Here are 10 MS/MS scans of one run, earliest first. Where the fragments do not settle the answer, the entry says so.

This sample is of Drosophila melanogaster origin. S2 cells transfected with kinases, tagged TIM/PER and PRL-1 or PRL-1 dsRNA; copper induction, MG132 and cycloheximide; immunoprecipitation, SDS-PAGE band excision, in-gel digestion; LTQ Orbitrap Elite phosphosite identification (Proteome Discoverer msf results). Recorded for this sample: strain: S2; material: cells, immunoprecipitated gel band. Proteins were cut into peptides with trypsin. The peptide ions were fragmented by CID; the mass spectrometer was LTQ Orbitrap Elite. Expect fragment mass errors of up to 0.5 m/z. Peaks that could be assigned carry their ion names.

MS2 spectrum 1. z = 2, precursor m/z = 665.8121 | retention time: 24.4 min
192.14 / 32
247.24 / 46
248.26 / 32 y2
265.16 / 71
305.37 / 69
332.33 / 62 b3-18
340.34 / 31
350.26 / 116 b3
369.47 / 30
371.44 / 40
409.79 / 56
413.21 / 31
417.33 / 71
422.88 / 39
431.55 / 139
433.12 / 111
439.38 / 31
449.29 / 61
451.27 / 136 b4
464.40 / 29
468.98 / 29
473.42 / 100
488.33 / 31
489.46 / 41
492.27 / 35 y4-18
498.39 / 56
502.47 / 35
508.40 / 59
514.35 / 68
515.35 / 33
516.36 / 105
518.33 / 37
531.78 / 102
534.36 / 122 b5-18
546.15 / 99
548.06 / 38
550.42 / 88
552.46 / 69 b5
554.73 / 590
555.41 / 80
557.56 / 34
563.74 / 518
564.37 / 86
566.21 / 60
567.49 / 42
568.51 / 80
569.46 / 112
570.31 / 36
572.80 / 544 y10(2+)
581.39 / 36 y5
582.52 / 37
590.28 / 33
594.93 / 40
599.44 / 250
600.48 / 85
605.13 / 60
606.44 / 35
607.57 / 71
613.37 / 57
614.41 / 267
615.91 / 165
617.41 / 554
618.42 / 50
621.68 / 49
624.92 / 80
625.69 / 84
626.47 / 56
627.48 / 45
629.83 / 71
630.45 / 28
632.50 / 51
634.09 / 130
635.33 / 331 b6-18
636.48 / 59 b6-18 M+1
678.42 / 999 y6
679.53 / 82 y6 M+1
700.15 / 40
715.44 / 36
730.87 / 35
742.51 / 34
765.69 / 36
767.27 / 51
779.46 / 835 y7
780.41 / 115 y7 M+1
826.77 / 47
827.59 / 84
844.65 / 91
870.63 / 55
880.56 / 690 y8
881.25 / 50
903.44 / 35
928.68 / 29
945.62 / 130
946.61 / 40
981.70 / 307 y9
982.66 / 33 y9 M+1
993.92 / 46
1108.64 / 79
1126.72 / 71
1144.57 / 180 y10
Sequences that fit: {"SVYTTTPAS[+27.9949]M[+15.9949]TK": "more likely than not", "SVYTTTPASM[+15.9949]T[+27.9949]K": "less likely"}
The doubt is over which residue is modified.
Neutral mass: 1329.610 Da

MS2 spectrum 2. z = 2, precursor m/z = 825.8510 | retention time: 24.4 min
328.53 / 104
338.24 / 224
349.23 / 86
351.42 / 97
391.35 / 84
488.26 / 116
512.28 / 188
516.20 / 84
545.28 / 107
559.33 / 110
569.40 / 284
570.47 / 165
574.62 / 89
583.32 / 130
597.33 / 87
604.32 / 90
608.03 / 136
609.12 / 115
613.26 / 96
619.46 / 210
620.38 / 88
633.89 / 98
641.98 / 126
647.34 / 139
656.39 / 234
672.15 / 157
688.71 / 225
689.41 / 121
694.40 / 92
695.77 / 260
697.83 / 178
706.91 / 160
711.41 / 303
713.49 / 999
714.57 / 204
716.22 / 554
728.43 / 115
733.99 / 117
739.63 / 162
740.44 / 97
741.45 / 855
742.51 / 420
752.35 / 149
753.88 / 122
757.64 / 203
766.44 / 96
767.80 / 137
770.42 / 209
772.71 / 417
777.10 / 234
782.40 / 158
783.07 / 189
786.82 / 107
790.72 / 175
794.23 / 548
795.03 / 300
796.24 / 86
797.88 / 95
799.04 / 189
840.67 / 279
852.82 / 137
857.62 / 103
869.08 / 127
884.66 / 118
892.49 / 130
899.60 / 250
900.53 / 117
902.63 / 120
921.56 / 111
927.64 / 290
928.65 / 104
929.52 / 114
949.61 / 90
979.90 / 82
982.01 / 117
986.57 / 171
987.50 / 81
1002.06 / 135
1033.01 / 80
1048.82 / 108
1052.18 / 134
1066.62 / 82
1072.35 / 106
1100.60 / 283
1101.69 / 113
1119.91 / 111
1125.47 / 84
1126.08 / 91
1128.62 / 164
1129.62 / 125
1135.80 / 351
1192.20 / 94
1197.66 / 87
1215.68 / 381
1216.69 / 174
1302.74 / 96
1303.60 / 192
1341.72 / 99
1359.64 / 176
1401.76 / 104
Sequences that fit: no confident match
Neutral mass: 1649.687 Da

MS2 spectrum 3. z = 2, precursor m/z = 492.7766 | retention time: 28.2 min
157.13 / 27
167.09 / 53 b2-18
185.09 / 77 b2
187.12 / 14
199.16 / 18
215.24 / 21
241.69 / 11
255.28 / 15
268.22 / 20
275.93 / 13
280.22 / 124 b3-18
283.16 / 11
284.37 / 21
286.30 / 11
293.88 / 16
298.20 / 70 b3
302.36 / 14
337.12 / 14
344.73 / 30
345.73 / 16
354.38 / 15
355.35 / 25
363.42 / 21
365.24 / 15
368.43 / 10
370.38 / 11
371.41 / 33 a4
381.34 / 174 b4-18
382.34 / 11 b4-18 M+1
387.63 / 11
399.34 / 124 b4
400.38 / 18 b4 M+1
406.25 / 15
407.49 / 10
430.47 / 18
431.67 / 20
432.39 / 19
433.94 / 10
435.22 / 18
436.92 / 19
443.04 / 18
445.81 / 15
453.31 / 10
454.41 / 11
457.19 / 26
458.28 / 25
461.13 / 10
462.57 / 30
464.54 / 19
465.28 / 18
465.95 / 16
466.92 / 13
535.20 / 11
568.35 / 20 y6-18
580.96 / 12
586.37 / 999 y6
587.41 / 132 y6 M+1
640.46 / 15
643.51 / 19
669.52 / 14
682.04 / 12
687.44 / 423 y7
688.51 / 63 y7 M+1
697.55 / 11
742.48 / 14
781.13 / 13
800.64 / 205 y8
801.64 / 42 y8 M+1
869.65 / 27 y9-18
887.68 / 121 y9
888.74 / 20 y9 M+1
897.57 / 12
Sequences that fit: {"PSITPGSVAR": "almost certain"}
Neutral mass: 983.539 Da

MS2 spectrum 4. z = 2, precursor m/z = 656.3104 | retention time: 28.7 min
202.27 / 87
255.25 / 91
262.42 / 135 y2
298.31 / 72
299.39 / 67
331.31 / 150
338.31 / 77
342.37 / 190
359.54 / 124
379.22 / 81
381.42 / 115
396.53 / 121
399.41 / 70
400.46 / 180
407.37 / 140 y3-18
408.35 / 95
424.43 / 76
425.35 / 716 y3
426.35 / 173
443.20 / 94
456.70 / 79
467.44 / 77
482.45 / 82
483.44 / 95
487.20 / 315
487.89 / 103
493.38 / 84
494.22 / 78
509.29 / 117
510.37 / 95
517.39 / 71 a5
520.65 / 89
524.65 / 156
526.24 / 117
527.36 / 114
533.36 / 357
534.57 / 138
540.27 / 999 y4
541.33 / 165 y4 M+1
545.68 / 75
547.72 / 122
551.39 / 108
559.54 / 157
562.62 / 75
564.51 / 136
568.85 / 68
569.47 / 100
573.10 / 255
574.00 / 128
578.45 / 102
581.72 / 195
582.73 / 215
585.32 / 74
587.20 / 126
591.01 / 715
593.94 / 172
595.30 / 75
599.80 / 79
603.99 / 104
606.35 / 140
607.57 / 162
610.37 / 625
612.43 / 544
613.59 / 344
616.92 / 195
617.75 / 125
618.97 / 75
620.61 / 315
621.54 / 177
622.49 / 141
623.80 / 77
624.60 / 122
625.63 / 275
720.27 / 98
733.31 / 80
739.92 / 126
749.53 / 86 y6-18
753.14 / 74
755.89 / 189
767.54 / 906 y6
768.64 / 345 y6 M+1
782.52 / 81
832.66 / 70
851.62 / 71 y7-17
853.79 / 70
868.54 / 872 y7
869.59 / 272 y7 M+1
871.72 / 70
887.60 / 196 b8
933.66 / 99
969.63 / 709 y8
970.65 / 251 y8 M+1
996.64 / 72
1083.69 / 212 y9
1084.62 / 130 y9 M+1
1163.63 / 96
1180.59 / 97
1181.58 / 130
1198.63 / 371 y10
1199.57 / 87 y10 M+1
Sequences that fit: {"IN[+0.9840]NTTNLDYSR": "about even", "INN[+0.9840]TTNLDYSR": "less likely", "INNTTN[+0.9840]LDYSR": "less likely"}
The doubt is over which residue is modified.
Neutral mass: 1310.606 Da

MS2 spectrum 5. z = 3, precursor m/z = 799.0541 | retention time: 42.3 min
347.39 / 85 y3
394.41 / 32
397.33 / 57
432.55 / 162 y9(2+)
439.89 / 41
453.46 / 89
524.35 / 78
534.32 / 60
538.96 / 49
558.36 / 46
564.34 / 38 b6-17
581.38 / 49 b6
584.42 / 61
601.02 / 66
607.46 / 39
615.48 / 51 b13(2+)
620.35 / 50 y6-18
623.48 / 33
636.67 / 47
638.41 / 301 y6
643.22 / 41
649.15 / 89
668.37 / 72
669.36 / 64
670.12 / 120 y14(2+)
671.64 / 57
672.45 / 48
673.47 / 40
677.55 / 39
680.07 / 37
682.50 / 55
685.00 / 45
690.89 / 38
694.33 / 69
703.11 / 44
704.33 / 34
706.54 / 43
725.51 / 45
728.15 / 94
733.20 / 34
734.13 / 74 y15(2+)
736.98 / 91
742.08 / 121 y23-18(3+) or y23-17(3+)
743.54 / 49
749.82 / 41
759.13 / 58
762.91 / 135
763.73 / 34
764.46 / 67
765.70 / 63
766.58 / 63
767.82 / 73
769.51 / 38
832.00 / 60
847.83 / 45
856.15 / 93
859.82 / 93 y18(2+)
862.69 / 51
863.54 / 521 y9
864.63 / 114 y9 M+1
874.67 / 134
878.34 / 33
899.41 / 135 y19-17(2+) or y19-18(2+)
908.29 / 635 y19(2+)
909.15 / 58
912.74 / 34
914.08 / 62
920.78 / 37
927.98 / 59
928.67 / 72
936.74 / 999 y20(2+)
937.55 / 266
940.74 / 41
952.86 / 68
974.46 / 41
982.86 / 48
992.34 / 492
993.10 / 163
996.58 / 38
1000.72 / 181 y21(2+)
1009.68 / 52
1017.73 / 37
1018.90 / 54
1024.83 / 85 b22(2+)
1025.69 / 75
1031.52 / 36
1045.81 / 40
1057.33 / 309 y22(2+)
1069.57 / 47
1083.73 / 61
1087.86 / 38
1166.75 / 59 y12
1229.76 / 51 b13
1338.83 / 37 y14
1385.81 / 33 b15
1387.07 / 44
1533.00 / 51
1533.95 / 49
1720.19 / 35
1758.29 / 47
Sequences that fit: {"GPQIQGPPGPQGDVGFPGAPGHN[+0.9840]GR": "highly likely"}
Neutral mass: 2394.140 Da

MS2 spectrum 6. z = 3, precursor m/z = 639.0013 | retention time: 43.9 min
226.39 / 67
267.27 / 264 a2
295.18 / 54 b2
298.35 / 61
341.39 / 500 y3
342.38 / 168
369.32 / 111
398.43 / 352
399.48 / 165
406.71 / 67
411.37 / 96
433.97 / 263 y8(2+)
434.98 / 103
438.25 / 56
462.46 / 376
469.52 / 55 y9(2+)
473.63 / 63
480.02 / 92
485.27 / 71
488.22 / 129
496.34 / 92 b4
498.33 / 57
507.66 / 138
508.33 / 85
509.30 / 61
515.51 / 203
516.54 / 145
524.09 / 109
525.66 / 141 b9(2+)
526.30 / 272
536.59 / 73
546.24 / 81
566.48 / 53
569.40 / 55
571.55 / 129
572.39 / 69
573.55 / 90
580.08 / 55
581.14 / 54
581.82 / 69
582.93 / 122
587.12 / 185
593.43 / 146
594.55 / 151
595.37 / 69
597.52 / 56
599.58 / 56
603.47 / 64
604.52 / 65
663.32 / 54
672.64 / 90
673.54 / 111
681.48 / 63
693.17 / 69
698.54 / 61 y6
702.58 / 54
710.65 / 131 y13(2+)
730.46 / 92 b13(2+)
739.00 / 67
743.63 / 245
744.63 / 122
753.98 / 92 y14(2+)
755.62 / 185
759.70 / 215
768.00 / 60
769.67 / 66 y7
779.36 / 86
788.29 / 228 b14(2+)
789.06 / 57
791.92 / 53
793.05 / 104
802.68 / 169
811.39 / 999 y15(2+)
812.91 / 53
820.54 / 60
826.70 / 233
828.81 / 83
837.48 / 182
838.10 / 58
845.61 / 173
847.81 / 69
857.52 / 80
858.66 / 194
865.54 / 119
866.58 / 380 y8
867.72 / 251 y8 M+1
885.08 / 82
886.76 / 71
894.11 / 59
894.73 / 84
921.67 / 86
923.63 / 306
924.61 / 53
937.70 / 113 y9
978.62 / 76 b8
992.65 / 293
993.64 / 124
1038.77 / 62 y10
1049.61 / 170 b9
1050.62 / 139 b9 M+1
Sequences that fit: {"FFNSK[+57.0215]PVTAPAELDPPK": "more likely than not"}
Neutral mass: 1913.982 Da

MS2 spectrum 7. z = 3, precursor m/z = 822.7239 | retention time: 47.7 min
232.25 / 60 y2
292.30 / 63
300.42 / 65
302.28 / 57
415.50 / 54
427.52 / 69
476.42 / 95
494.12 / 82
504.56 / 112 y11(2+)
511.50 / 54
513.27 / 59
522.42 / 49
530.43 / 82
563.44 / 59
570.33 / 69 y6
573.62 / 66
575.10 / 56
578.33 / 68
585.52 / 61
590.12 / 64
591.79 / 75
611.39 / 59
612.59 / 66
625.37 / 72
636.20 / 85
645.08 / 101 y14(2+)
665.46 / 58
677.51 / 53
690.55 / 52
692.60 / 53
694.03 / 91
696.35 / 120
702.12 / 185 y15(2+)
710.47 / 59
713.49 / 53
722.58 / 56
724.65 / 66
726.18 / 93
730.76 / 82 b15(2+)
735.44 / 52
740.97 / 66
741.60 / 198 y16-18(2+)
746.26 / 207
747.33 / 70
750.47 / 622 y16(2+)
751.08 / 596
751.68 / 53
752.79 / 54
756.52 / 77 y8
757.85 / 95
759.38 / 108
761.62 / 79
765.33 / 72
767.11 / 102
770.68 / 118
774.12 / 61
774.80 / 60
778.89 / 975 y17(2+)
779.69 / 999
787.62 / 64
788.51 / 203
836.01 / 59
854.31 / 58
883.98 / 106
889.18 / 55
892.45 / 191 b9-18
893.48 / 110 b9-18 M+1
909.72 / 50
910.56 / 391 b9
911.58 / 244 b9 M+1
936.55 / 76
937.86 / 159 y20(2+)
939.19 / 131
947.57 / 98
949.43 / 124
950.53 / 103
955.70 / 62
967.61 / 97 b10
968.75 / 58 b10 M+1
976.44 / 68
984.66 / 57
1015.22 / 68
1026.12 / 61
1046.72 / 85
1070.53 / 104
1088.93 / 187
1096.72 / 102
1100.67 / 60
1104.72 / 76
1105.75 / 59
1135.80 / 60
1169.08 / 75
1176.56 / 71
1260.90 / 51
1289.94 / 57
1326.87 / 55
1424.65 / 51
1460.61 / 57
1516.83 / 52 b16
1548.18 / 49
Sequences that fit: {"GEAGDYGFIGPP[+15.9949]GPQGPPGEAGLPGR": "about even", "GEAGDYGFIGPPGPQGPP[+15.9949]GEAGLPGR": "less likely"}
The doubt is over which residue is modified.
Neutral mass: 2465.150 Da

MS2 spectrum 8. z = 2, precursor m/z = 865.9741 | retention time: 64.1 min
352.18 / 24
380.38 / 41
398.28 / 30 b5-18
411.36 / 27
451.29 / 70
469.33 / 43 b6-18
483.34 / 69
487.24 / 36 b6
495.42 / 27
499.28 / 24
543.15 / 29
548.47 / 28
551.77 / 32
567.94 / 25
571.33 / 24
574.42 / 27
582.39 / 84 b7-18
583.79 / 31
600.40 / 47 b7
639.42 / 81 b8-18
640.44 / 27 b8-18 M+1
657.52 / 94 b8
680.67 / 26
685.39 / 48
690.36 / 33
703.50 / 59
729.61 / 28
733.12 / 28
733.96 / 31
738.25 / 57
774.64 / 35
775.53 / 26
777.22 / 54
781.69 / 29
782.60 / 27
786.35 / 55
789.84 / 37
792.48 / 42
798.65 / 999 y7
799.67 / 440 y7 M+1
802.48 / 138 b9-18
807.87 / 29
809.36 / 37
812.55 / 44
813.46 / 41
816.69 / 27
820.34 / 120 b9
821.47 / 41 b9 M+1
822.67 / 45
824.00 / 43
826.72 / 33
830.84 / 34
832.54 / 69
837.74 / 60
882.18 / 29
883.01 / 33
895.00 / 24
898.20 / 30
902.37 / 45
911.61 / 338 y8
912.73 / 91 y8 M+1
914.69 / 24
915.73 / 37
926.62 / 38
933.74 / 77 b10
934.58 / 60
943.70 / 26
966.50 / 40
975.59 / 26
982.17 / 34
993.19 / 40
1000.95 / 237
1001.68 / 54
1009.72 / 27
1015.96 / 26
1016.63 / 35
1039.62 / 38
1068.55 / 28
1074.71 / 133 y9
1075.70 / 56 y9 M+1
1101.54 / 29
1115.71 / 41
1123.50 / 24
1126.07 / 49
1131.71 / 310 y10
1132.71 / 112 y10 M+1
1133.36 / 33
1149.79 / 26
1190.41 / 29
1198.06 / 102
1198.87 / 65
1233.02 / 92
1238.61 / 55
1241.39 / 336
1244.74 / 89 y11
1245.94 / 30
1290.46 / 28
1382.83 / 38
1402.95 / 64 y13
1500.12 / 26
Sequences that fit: {"SAAVSALGYLPQDLIGR": "almost certain"}
Neutral mass: 1729.934 Da

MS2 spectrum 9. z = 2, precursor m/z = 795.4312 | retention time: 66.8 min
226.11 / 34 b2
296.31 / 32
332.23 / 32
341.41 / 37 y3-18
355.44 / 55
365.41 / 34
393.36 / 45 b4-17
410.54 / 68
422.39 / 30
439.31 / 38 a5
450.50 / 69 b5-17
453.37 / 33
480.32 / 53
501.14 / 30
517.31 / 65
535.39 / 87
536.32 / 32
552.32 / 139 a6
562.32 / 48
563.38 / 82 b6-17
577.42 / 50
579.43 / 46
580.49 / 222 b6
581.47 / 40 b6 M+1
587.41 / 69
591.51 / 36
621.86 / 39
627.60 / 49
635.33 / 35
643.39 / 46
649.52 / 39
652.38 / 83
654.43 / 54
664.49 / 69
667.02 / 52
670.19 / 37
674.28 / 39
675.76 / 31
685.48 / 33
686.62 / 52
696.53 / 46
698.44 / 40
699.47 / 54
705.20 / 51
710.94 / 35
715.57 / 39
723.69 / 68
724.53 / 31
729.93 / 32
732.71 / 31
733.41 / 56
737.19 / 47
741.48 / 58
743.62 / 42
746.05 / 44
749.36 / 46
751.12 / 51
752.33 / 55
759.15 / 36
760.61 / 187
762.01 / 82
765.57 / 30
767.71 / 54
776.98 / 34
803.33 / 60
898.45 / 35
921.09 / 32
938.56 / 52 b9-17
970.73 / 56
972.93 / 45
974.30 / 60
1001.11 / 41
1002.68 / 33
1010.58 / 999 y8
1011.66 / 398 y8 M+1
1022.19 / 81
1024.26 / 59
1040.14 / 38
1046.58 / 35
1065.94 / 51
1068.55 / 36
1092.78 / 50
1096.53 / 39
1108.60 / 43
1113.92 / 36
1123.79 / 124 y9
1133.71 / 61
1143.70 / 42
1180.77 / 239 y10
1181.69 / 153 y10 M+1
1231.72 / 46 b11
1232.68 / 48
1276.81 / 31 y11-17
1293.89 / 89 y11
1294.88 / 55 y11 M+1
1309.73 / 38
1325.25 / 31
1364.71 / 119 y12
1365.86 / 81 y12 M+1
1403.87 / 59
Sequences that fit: {"PQALGIPDYFEIVK": "almost certain"}
Neutral mass: 1588.848 Da

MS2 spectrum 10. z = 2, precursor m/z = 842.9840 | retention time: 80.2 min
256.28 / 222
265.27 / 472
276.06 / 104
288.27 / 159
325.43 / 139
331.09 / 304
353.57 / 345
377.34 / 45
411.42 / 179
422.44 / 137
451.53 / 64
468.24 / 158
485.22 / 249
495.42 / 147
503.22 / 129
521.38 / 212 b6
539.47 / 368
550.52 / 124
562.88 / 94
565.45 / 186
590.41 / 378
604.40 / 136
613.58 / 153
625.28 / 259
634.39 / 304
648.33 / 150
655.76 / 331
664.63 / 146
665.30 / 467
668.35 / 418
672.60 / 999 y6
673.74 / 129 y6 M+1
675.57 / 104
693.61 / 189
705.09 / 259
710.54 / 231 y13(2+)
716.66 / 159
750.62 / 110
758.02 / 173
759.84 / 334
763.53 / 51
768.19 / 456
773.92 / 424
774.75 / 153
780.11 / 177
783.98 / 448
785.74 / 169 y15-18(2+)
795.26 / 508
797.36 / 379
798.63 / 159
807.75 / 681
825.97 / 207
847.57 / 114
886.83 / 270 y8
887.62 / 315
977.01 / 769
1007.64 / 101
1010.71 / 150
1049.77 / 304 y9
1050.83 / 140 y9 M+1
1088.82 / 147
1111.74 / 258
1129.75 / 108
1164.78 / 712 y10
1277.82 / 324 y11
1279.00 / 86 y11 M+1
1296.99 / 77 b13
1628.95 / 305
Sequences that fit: {"PAPAALDYLTGILITR": "almost certain"}
Neutral mass: 1683.953 Da